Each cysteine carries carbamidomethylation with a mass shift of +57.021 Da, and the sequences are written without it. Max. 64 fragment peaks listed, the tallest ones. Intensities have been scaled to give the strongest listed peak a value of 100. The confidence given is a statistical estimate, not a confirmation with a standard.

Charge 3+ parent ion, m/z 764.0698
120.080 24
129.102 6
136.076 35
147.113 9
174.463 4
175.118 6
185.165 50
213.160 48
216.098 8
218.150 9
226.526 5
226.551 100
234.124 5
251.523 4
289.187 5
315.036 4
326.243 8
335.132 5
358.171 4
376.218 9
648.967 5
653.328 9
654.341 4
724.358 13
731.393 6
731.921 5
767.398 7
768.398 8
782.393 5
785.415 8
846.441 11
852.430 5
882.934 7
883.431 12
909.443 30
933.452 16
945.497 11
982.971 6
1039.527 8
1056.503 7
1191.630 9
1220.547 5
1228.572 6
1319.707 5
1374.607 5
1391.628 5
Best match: VLLVTSDNEQFVVDKEVAER
Reliability: 0.99
Molecular formula: C100H164N26O35
Error: +1.0 ppm
Matched intensity: 41%
Bond coverage: 10 of 19
Protein: E3 ubiquitin ligase complex SCF subunit (DAEQUDRAFT_687768, A0A165RY72)
Residues: 2-21
Neutral mass: 2289.188 Da
Stretches of unproven order: V1-L2, S6-E9, F11-V12, K15-E19
Peak assignments: 185.165 [a2], 213.160 [b2], 120.080 [immonium F], 933.452 [y16²⁺], 883.431 [y15²⁺ 13C], 945.497 [y8], 846.441 [y7], 1191.630 [y10], 326.243 [b3], 1039.527 [y18²⁺], 882.934 [y15²⁺], 982.971 [y17²⁺], 731.393 [y6], 175.118 [y1], 1319.707 [y11], 358.171 [y3-NH3]
Probable co-eluting peptide: IVNTASAAGIYGNFGQANYSAAK, charge 3, m/z 763.38; its peaks: 147.113 [y1], 218.150 [y2], 289.187 [y3], 376.218 [y4], 653.328 [y6], 724.358 [y7], 785.415 [b9], 909.443 [y9], 1056.503 [y10]

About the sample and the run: The biological material was derived from Fomitopsis pinicola. The sample was digested using trypsin. Spectrometer: Orbitrap Exploris 480.